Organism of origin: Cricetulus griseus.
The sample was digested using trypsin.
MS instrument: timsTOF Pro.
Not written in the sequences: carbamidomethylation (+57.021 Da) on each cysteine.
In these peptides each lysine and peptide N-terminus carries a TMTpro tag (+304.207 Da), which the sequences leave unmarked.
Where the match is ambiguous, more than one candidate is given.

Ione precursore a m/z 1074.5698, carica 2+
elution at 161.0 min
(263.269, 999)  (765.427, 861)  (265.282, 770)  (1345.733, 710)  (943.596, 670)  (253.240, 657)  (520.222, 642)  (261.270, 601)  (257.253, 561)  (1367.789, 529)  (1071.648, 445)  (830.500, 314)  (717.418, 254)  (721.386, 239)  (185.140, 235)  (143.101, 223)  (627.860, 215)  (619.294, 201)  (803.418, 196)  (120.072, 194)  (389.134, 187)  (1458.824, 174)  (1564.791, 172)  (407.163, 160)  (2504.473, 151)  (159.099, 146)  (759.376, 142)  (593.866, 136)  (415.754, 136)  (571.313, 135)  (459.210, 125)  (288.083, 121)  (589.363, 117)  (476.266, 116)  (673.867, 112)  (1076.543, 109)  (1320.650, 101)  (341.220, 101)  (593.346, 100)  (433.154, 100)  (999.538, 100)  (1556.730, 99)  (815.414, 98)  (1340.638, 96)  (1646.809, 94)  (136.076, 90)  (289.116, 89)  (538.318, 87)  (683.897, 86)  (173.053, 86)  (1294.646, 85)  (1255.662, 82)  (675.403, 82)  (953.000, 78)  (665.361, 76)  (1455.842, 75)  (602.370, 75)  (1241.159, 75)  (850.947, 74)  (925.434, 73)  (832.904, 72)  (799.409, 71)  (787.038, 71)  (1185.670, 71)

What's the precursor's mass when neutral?
The calculation (m/z − 1.00728) × 2 returns 2147.125 Da.

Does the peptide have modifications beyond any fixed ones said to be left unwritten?
Yes. On the peptide: deamidation on N14.

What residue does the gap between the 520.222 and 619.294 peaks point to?
With a residue mass of 99.068, valine (V) matches the gap of 99.072.

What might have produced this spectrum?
{"GNLQLLQNCLAVLN[Deamidated]GDT": "95%"}

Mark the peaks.
1345.733 is b9; 943.596 is b6; 520.222 is y5; 1071.648 is b7; 830.500 is b5; 717.418 is b4; 619.294 is y6; 803.418 is y8; 389.134 is y4-18; 1458.824 is b10; 288.083 is internal N[Deamidated]GD; 589.363 is b3; 1185.670 is b8

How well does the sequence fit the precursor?
m/z (calc) = 1074.5681; error = +1.6 ppm.

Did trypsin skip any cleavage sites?
No missed cleavages.

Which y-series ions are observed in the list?
y5, y6 and y8.